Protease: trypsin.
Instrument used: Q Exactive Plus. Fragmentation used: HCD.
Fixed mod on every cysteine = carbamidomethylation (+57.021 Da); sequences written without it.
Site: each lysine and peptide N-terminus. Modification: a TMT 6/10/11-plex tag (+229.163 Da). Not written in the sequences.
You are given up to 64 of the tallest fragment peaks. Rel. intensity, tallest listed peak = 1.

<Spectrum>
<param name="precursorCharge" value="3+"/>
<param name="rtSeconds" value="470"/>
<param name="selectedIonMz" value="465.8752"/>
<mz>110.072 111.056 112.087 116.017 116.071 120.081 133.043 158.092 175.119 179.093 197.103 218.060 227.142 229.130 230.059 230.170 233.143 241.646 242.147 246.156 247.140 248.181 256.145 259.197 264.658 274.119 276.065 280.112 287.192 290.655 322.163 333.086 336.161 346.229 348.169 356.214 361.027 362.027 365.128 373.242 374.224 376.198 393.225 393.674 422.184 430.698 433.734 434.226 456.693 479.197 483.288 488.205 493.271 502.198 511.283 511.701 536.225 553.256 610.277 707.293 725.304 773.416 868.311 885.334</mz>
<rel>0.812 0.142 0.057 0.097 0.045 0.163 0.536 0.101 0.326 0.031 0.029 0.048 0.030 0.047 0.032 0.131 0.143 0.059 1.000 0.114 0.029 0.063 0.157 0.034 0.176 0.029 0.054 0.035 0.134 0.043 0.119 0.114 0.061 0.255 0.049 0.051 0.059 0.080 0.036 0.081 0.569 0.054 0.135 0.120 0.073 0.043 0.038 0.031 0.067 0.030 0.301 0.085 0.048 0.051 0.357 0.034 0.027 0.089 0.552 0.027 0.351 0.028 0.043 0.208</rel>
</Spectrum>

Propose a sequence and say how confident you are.
GSHCDGCFAR - 99%

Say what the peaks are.
m/z 175.119: y1
m/z 246.156: y2
m/z 393.225: y3
m/z 553.256: y4
m/z 610.277: y5
m/z 725.304: y6
m/z 885.334: y7
m/z 511.701: y8++
m/z 287.192: b1
m/z 374.224: b2
m/z 511.283: b3
m/z 256.145: b3++
m/z 336.161: b4++
m/z 393.674: b5++
m/z 422.184: b6++
m/z 502.198: b7++
m/z 158.092: y1-NH3
m/z 229.130: y2-NH3
m/z 376.198: y3-NH3
m/z 536.225: y4-NH3
m/z 707.293: y6-H2O
m/z 868.311: y7-NH3
m/z 356.214: b2-H2O
m/z 493.271: b3-H2O
m/z 247.140: b3-H2O++
m/z 259.197: a1
m/z 346.229: a2
m/z 483.288: a3
m/z 218.060: internal-GC
m/z 276.065: internal-CD
m/z 333.086: internal-CDG
m/z 365.128: internal-GCF
m/z 110.072: Imm-H
m/z 112.087: Imm-R-NH3
m/z 120.081: Imm-F
m/z 133.043: Imm-C(cam)
m/z 230.170: cleaved tag

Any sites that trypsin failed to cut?
Count: 0.

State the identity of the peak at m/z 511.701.
What appears at m/z 511.701 is y8++, namely the last 8 residues (HCDGCFAR), charge 2+.